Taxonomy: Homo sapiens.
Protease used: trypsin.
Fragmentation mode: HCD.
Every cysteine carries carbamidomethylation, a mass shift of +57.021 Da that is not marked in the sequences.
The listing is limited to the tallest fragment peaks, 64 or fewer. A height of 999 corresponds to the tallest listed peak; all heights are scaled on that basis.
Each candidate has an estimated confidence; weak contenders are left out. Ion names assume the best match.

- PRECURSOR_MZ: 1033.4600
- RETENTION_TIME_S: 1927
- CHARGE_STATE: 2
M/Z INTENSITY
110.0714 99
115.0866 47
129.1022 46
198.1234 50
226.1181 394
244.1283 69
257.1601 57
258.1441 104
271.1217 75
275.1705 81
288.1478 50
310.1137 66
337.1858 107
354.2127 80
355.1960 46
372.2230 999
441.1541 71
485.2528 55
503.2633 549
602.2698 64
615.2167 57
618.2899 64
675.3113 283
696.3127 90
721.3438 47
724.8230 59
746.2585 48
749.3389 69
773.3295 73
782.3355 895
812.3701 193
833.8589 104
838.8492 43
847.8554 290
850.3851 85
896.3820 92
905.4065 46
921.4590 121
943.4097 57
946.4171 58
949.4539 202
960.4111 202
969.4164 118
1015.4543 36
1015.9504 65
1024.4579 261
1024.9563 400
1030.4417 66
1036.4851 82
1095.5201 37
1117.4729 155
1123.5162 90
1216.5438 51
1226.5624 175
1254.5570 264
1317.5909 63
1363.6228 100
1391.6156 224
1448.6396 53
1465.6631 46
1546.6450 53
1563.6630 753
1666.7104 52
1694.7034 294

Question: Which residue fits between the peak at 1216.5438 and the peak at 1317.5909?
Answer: Here the gap is 101.0471, a match for threonine (T) with its residue mass of 101.0477.

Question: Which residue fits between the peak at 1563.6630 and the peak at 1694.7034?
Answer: Difference 131.0404, in line with methionine (M) (residue mass 131.0405).

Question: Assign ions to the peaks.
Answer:
275.1705  y2
372.2230  y3
503.2633  y4
618.2899  y5
675.3113  y6
812.3701  y7
943.4097  y8
1030.4417  y9
1117.4729  y10
1216.5438  y11
1317.5909  y12
288.1478  b2
602.2698  b5
749.3389  b6
850.3851  b7
949.4539  b8
1036.4851  b9
1123.5162  b10
1254.5570  b11
1391.6156  b12
696.3127  b12^2
1448.6396  b13
724.8230  b13^2
1563.6630  b14
782.3355  b14^2
1694.7034  b15
847.8554  b15^2
896.3820  b16^2
960.4111  b17^2
129.1022  y1-H2O
257.1601  y2-H2O
258.1441  y2-NH3
354.2127  y3-H2O
355.1960  y3-NH3
485.2528  y4-H2O
271.1217  b2-NH3
1546.6450  b14-NH3
773.3295  b14-H2O^2
838.8492  b15-H2O^2
721.3438  a6
921.4590  a8
1095.5201  a10
1226.5624  a11
1363.6228  a12
1666.7104  a15
1024.4579  parent-H2O^2
1024.9563  parent-NH3^2
198.1234  internal-PQ-CO
226.1181  internal-PQ
310.1137  internal-HGD
441.1541  internal-MHGD
110.0714  imm. H

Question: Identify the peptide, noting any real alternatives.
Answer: MREANFTVSSMHGDMPQK (near certain, 99%)

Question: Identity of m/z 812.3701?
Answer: The ion at m/z 812.3701 is y7, corresponding to the last 7 residues (HGDMPQK), charge 1+.

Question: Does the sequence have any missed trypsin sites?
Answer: The missed-cleavage count is 1, with no cut after R2.